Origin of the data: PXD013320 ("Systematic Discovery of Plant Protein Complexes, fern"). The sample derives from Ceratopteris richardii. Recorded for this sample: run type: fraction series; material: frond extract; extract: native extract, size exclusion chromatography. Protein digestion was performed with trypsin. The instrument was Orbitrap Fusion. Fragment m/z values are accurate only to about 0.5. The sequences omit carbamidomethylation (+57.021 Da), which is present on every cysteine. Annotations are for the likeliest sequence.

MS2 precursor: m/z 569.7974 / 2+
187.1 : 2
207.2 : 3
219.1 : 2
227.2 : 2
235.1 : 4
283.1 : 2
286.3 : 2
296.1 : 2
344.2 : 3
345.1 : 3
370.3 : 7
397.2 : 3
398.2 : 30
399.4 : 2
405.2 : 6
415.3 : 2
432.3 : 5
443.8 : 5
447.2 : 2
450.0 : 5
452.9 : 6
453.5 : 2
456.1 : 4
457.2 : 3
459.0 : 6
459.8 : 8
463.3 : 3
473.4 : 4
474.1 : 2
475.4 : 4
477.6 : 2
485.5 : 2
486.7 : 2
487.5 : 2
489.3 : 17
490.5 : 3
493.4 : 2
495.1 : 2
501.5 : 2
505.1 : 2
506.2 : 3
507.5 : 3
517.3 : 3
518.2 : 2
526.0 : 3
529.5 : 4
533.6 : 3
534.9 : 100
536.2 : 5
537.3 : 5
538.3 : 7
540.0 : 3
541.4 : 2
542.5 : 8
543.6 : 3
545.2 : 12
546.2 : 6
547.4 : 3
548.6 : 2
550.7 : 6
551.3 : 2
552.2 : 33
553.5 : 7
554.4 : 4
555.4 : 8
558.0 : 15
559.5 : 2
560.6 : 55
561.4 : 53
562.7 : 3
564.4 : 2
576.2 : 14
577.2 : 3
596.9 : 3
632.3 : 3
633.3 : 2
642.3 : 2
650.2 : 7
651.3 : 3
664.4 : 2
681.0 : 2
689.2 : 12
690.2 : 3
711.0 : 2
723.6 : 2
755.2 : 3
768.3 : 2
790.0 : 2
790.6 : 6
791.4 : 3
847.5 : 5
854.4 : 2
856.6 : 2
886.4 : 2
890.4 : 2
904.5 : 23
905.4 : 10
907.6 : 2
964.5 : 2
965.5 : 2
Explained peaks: 235.1: b2 | 450.0: b5 | 489.3: y5 | 490.5: y5 iso1 | 545.2: b6-H2O | 546.2: b6-H2O iso1 | 560.6: parent-H2O++ | 576.2: y6 | 577.2: y6 iso1 | 632.3: b7-H2O | 650.2: b7 | 651.3: b7 iso1 | 689.2: y7 or b8-H2O | 904.5: y10 | 905.4: y10 iso1
Potential peptides:
1. AYGGTLSGSAVR, firm
Formula: C48H79N15O17 | Monoisotopic mass: 1137.5778 Da | Precursor error: +2.1 ppm | Explained intensity: 27% | Cleavages seen: 4 of 11 | Protein: 60S ribosomal protein L34 (KP509_29G078700, A0A8T2RAX5) | Position in protein: 77-88 | Organism: Ceratopteris richardii